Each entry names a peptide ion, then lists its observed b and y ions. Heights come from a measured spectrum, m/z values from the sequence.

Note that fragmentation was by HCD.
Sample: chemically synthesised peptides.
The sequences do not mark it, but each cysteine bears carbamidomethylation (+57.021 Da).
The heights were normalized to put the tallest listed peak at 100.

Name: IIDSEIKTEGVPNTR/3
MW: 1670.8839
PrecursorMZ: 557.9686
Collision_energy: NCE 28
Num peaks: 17
227.175 11 b2
244.135 6 y4++
342.202 3 b3
487.262 22 y4
501.272 6 y9++
515.277 2 b9++
557.814 11 y10++
586.331 1 y5
622.336 2 y11++
643.352 7 y6
665.852 14 y12++
723.365 100 y13++
772.395 4 y7
779.907 25 y14++
873.442 11 y8
1001.537 4 y9
1086.568 2 b10

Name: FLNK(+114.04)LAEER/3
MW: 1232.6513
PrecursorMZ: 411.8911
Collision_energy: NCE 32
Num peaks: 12
175.119 28 y1
261.160 20 b2
304.162 41 y2
309.174 2 b4++
375.203 7 b3
430.235 5 y6++
433.204 41 y3
504.241 100 y4
617.325 53 y5
730.425 1 b5
859.463 9 y6
973.506 2 y7

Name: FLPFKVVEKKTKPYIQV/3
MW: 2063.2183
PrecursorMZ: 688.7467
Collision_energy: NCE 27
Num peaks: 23
118.086 2 y1
246.145 7 y2
261.160 22 b2
359.229 1 y3
488.795 3 y8++
552.842 6 y9++
608.876 2 b10++
619.345 6 y5
716.432 3 y12++
723.448 4 b12++
747.440 1 y6
771.974 2 b13++
780.480 17 y13++
848.488 4 y7
853.506 3 b14++
854.014 8 y14++
902.540 100 y15++
910.048 8 b15++
960.555 2 b8
974.077 2 b16++
976.583 3 y8
1104.678 1 y9
1233.720 1 y10

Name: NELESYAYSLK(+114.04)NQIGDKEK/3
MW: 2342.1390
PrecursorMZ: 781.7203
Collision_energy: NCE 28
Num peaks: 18
147.113 20 y1
244.093 70 b2
357.177 31 b3
486.219 12 b4
576.299 15 y5
587.315 10 y9++
689.383 18 y6
763.860 9 b12++
768.904 15 y12++
804.423 40 y13++
885.955 33 y14++
929.471 83 y15++
931.484 16 y8
993.992 80 y16++
1050.534 100 y17++
1115.055 12 y18++
1173.622 12 y9
1373.738 14 y11

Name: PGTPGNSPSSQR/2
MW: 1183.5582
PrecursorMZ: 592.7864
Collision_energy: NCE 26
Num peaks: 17
155.081 15 b2
175.119 2 y1
256.129 58 b3
303.178 1 y2
410.203 1 b5
465.225 100 y9++
515.749 31 y10++
524.246 3 b6
544.260 2 y11++
574.294 24 y5
611.278 4 b7
661.326 14 y6
775.369 9 y7
832.391 10 y8
929.444 91 y9
1030.491 4 y10
1087.513 7 y11

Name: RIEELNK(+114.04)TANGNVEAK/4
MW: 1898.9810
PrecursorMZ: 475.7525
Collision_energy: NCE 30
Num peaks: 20
147.113 21 y1
218.150 26 y2
223.634 3 y4++
270.192 13 b2
347.193 20 y3
399.235 27 b3
446.261 20 y4
499.275 8 b7++
528.278 100 b4
549.799 4 b8++
560.304 11 y5
573.299 11 y10++
585.317 6 b9++
617.325 15 y6
630.321 10 y11++
641.362 30 b5
731.368 11 y7
755.405 13 b6
802.405 7 y8
903.453 8 y9

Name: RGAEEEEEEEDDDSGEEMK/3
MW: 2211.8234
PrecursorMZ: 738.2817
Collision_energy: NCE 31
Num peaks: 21
147.113 25 y1
278.153 24 y2
285.167 6 b3
401.172 7 b7++
407.196 15 y3
414.210 25 b4
543.252 46 b5
593.260 31 y5
672.295 80 b6
680.292 45 y6
795.319 30 y7
801.337 100 b7
910.346 39 y8
930.380 88 b8
1025.373 58 y9
1059.422 41 b9
1154.415 36 y10
1188.465 11 b10
1283.458 14 y11
1303.492 7 b11
1412.501 7 y12

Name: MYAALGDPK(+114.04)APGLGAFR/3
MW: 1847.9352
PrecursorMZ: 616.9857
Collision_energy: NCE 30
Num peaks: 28
175.119 4 y1
295.111 23 b2
322.187 1 y2
359.206 21 y7++
366.148 25 b3
393.224 1 y3
394.724 3 y8++
437.185 10 b4
450.246 11 y4
515.793 3 y9++
550.269 4 b5
563.330 5 y5
564.320 100 y10++
607.291 2 b6
620.352 10 y6
621.833 3 y11++
650.344 5 y12++
706.886 6 y13++
717.404 85 y7
722.318 4 b7
742.404 4 y14++
777.923 7 y15++
788.441 29 y8
859.455 3 y16++
1030.579 3 y9
1127.632 15 y10
1242.659 1 y11
1299.680 3 y12

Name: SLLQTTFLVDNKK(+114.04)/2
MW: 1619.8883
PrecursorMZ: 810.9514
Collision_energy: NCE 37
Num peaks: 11
201.123 100 b2
261.156 53 y1
314.207 25 b3
389.251 72 y2
503.294 79 y3
618.321 79 y4
717.389 59 y5
830.473 28 y6
977.541 22 y7
1078.589 27 y8
1179.637 22 y9

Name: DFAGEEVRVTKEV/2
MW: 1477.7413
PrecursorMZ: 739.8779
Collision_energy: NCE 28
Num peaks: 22
247.129 6 y2
263.103 76 b2
334.140 29 b3
375.224 21 y3
391.161 12 b4
476.271 9 y4
520.204 6 b5
573.312 21 y10++
608.830 47 y11++
616.817 6 b11++
649.246 9 b6
681.338 100 b12++
682.364 35 y12++
830.509 18 y7
904.416 9 b8
959.552 24 y8
1003.484 12 b9
1088.595 12 y9
1104.532 24 b10
1145.616 44 y10
1216.653 29 y11
1232.627 18 b11

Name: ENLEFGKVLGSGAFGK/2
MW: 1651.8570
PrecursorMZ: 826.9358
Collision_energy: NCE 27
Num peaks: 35
147.113 22 y1
204.134 85 y2
244.093 96 b2
351.203 67 y3
357.177 57 b3
422.240 14 y4
479.261 24 y5
482.285 2 y10++
486.219 48 b4
510.795 5 y11++
566.293 23 y6
584.330 27 y12++
616.320 2 b12++
623.315 100 y7
633.288 17 b5
648.851 29 y13++
651.838 3 b13++
690.309 7 b6
705.393 49 y14++
736.399 85 y8
762.414 25 y15++
835.467 78 y9
917.473 30 b8
963.562 21 y10
1020.584 91 y11
1030.557 23 b9
1087.578 4 b10
1167.652 83 y12
1174.610 4 b11
1231.632 2 b12
1296.695 33 y13
1302.669 10 b13
1409.779 7 y14
1449.737 13 b14
1506.759 5 b15

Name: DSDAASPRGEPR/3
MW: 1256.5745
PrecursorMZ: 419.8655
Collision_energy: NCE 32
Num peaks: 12
175.119 11 y1
203.066 17 b2
272.172 100 y2
318.093 7 b3
356.198 8 y6++
389.130 1 b4
399.714 21 y7++
435.233 41 y8++
458.236 5 y4
470.752 76 y9++
528.265 71 y10++
571.781 13 y11++

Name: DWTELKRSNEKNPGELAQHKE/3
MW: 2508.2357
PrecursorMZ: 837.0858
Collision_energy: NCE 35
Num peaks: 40
148.060 5 y1
276.155 100 y2
302.114 85 b2
403.161 24 b3
413.214 86 y3
456.233 3 y8++
504.759 45 y9++
532.204 11 b4
541.273 17 y4
561.781 5 y10++
565.783 3 b9++
612.310 29 y5
630.304 8 b10++
645.288 6 b5
690.349 6 y12++
694.352 52 b11++
725.394 21 y6
751.373 42 b12++
790.887 3 y14++
799.900 5 b13++
828.410 8 b14++
854.437 9 y7
868.937 5 y15++
892.932 8 b15++
911.458 26 y8
929.484 6 b7
932.985 8 y16++
949.474 5 b16++
984.992 6 b17++
989.527 8 y17++
1008.511 67 y9
1049.022 8 b18++
1054.048 5 y18++
1104.572 18 y19++
1117.551 6 b19++
1122.554 12 y10
1130.559 5 b9
1259.601 8 b10
1387.696 6 b11
1501.739 3 b12

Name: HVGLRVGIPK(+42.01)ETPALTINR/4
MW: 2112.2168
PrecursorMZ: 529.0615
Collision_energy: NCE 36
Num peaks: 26
175.119 15 y1
237.135 42 b2
289.162 12 y2
360.219 10 b7++
367.229 2 b10+++
392.737 26 y7++
402.246 24 y3
416.761 40 b8++
443.261 1 y8++
443.926 14 b12+++
465.288 9 b9++
476.277 1 b13+++
503.294 84 y4
550.340 50 b10++
563.341 2 b5
614.862 36 b11++
616.378 76 y5
665.385 24 b12++
687.415 48 y6
719.431 8 b7
749.430 10 b14++
784.468 100 y7
832.515 59 b8
885.515 6 y8
1099.673 4 b10
1228.716 2 b11